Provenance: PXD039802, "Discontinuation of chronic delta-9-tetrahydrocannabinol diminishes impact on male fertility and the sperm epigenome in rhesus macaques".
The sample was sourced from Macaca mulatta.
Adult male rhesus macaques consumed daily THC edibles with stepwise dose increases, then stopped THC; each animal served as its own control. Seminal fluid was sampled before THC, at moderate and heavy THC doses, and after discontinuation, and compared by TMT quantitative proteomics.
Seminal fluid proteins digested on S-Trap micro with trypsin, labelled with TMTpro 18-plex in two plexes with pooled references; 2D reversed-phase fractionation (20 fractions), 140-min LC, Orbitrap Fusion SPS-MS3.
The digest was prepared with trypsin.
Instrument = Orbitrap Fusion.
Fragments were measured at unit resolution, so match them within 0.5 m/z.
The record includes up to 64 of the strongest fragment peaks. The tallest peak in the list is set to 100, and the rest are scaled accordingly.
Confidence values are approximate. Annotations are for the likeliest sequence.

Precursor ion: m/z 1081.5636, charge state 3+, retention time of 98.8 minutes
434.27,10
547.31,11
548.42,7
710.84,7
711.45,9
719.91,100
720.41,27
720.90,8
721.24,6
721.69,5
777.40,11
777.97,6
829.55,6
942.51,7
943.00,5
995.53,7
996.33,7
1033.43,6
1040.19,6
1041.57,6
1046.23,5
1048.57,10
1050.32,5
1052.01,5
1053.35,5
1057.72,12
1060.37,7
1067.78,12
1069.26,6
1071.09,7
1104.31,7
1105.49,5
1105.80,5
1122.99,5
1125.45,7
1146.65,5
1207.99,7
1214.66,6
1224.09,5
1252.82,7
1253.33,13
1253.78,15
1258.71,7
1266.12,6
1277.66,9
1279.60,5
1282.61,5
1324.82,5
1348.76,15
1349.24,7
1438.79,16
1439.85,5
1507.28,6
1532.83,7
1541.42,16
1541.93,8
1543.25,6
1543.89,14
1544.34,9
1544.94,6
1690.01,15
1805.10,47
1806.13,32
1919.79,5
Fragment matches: b1 434.27, b2 547.31, y10^2 719.91, y11^2 777.40, b6 829.55, y15^2 995.53, b8 1041.57, b10 1253.78, b11 1324.82, y23^2 1348.76, y10 1438.79, y10 13C 1439.85, b14 1690.01, b15 1805.10, b15 13C 1806.13
Sequence: (+304.21)-EIPGGALVLVASYDDPGTK(+304.21)MNDESR (highly likely)
Mods: a TMTpro tag on the N-terminus and a TMTpro tag on K19 | Theoretical neutral mass: 3241.6786 Da | Precursor error: -3.0 ppm | Intensity explained: 45% | Bond coverage: 8 of 24 | Residues the ladder does not order: P3-A6, L7-V8, L9-V10, S12-D14, P16-R25